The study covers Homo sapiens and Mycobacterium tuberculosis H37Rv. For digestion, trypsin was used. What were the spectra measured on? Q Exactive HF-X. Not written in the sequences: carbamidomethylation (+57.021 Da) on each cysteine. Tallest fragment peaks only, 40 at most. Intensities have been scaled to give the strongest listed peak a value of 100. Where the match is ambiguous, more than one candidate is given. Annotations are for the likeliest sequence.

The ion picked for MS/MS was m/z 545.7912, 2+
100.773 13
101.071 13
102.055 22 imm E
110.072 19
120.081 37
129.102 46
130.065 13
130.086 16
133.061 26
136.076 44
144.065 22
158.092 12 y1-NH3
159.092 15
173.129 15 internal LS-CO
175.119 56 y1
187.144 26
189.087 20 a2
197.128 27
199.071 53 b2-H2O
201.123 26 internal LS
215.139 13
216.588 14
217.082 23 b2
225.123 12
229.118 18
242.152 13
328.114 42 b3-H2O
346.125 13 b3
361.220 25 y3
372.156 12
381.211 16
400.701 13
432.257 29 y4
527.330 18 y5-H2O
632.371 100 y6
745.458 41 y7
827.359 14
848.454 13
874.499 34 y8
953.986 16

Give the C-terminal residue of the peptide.
R = arginine.

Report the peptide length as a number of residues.
It contains 10 residues.

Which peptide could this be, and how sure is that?
DTELSLASVR - confident, 99%

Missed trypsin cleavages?
Count: 0.

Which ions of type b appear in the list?
b2 and b3.

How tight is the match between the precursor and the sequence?
The mass error is +1.1 ppm, as the calculated m/z is 545.7906.